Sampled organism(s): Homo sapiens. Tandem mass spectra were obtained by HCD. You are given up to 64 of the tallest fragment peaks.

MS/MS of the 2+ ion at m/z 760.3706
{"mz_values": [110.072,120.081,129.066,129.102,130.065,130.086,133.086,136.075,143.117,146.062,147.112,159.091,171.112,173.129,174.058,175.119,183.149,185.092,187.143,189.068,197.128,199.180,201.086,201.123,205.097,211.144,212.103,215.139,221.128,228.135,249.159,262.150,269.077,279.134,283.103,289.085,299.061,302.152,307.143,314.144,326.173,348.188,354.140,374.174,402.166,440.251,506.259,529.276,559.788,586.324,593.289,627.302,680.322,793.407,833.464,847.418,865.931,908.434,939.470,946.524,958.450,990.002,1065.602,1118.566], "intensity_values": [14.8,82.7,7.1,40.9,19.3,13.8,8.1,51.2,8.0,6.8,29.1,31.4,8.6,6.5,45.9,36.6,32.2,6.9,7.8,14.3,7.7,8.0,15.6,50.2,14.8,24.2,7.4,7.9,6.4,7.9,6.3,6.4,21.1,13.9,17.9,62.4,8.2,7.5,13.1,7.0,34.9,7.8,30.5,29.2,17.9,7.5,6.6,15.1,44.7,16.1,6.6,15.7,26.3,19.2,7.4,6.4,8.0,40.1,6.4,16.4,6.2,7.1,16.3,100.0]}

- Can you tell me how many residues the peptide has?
  Number of residues: 15.

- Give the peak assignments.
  [(147.112, "y(1)+ +K"), (348.188, "y(4)+ +GSG"), (506.259, "y(6)+ +SA"), (593.289, "y(7)+ +S"), (680.322, "y(8)+ +S"), (793.407, "y(9)+ +L"), (908.434, "y(10)+ +D"), (1118.566, "y(12)+ +PL"), (559.788, "y(12)++"), (174.058, "b(1)+ +[Acetyl]-M"), (289.085, "b(2)+ +D"), (402.166, "b(3)+ +I"), (129.102, "y(1)-H2O+"), (130.086, "y(1)-NH3+"), (146.062, "a(1)+"), (374.174, "a(3)+"), (326.173, "int DIP")]

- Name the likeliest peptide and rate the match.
  [Acetyl]-MDIPLDLSSSAGSGK
Confidence: 99%

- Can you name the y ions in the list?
  y1, y4, y6, y7, y8, y9, y10 and y12.

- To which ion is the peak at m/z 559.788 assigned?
  At m/z 559.788 the ion is y(12)++, which denotes the last 12 residues (PLDLSSSAGSGK), charge 2+.

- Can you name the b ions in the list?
  b1, b2 and b3.

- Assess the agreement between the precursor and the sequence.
  The expected m/z is 760.3691, making the error +2.0 ppm.